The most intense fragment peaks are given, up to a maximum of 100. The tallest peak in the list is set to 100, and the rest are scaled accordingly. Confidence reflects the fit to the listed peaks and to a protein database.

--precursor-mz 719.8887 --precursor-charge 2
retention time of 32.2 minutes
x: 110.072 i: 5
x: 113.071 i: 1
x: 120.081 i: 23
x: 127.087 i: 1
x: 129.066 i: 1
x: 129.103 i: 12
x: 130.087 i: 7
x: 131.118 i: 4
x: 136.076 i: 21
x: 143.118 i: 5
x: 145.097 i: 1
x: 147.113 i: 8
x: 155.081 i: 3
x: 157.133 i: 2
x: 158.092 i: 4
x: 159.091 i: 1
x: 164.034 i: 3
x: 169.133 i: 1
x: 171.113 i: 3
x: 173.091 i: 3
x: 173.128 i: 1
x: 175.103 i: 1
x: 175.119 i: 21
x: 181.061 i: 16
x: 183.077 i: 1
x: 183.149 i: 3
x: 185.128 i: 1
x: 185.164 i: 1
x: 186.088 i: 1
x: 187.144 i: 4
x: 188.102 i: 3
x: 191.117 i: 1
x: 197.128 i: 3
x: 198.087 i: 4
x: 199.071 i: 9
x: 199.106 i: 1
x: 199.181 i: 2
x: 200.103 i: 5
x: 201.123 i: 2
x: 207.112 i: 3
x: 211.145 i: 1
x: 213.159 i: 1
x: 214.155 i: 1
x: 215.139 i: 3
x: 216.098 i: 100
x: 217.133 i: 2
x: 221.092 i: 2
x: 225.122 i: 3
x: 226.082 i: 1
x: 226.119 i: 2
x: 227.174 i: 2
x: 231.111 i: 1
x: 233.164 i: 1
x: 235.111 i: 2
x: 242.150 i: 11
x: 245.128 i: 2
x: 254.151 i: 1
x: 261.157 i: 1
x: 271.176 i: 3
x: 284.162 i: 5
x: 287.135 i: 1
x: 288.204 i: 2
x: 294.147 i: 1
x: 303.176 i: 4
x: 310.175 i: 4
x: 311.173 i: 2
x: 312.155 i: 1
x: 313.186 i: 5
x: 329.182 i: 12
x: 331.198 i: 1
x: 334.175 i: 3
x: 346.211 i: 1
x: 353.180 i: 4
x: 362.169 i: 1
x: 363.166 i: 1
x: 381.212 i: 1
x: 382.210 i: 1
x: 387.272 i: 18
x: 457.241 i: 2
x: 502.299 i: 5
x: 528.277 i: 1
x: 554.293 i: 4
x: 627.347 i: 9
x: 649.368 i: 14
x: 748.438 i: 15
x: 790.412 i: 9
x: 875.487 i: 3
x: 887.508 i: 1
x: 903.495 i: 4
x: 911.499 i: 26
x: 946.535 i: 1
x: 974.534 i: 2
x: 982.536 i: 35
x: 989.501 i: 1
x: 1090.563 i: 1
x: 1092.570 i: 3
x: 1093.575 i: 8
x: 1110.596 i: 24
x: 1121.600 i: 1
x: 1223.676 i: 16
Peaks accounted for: 175.119: y1 +R | 288.204: y2 +I | 387.272: y3 +V | 502.299: y4 +D | 649.368: y5 +F | 748.438: y6 +V | 911.499: y7 +Y | 982.536: y8 +A | 1110.596: y9 +Q | 1223.676: y10 +I | 216.098: b2 +SQ | 329.182: b3 +I | 457.241: b4 +Q | 528.277: b5 +A | 790.412: b7 +YV | 158.092: y1-NH3 | 271.176: y2-NH3 | 1093.575: y9-NH3 | 198.087: b2-H2O | 199.071: b2-NH3 | 311.173: b3-H2O | 312.155: b3-NH3 | 188.102: a2 | 185.164: internal-VI-CO | 200.103: internal-QA | 213.159: internal-VI | 214.155: internal-QI-CO | 242.150: internal-QI | 313.186: internal-IQA | 334.175: internal-AYV | 362.169: internal-VFD | 363.166: internal-QAY | 120.081: Imm-F | 136.076: Imm-Y
Proposed peptide: SQIQAYVFDVIR
Confidence in the match: 99%
Monoisotopic mass: 1437.7616 Da
Matched intensity: 70%
Order not fixed by the main ion series: S1-Q2

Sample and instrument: Protein digestion was performed with trypsin. Measured on Q Exactive.